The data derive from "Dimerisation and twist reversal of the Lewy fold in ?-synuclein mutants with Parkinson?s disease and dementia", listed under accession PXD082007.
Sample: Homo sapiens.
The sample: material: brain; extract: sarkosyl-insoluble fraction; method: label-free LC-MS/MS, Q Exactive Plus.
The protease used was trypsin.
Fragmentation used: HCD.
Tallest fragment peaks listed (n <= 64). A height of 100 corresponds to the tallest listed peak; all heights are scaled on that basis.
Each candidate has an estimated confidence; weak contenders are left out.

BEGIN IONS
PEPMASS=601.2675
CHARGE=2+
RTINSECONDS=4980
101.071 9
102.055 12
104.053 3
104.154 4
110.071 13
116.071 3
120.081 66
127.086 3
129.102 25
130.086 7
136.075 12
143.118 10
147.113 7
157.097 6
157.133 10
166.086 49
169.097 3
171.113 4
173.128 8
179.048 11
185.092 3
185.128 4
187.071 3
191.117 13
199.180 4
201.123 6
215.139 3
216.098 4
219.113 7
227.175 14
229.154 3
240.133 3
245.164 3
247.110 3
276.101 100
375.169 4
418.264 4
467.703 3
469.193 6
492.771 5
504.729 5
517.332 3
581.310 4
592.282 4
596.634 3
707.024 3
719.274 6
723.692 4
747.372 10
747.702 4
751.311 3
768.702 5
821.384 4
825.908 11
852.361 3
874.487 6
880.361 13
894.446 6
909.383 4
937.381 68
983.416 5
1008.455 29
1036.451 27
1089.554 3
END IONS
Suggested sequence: AFERC[Carbamidomethyl]SEGVF [fairly high]
Modifications: carbamidomethylation on C5; Molecular formula: C52H76N14O17S; Error: -2.4 ppm; From protein: Splicing factor, proline- and glutamine-rich (SFPQ, P23246); Order not fixed by the main ion series: A1-F2, E3-S6
Marked peaks: imm. E at 102.055; imm. F at 120.081; y1 at 166.086; a2 at 191.117; b2 at 219.113; b8²⁺ at 469.193; b6 at 751.311; a7 at 852.361; b7 at 880.361; a8 at 909.383; b8 at 937.381; y8 at 983.416; a9 at 1008.455; b9 at 1036.451